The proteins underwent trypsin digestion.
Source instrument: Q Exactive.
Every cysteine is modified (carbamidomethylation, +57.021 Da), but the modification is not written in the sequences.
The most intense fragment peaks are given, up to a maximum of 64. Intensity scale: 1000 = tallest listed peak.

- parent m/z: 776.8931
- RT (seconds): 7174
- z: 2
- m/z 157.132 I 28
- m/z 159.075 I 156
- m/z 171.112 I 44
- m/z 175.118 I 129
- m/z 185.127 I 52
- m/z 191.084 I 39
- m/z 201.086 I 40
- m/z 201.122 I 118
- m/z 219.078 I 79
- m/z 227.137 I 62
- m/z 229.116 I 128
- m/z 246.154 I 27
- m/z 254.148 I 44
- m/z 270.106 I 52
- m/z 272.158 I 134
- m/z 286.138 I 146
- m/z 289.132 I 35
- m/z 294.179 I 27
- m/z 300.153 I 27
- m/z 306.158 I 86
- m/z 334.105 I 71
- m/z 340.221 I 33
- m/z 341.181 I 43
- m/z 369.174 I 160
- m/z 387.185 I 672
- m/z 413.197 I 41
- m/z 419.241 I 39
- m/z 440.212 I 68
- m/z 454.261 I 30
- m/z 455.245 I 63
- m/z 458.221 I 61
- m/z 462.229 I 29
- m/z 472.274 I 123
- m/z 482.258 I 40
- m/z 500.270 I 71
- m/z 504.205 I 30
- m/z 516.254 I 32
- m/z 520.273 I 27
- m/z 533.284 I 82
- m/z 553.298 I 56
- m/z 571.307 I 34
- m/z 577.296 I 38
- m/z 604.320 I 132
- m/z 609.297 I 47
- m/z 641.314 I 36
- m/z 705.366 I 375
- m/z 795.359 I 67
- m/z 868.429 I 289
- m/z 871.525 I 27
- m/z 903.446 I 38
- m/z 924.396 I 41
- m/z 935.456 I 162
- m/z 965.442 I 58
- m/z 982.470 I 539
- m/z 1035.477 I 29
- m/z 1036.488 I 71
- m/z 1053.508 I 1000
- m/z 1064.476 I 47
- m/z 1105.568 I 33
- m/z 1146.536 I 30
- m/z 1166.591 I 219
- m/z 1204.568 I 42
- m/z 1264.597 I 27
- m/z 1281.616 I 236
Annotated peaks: y9 at 1053.508; b4 at 387.185; y8 at 982.470; y6 at 705.366; y7 at 868.429; y11 at 1281.616; y10 at 1166.591; b4-H2O at 369.174; b2 at 159.075; internal GLD at 286.138; b3 at 272.158; y5 at 604.320; y1 at 175.118; internal LD at 229.116; a5 at 472.274; internal LD-CO at 201.122; y2 at 306.158; y4 at 533.284; y9-NH3 at 1036.488; b5 at 500.270; y8-NH3 at 965.442; b6-H2O at 553.298; internal IA at 185.127; b3-H2O at 254.148; internal GL at 171.112; b5-H2O at 482.258; y3 at 419.241; y11 2+ at 641.314; y2-NH3 at 289.132; b6 at 571.307; y4-NH3 at 516.254; internal IANY at 462.229; internal IA-CO at 157.132; internal DIA at 300.153; y11-NH3 at 1264.597
Likeliest peptide: TGLDIANYTANIMR
Est. probability: 99%
PTMs: none | Molecular formula: C66H109N19O22S | Precursor error: +0.1 ppm | Intensity explained: 80% | Bonds covered: 12 of 13 | Measured neutral mass: 1551.772 Da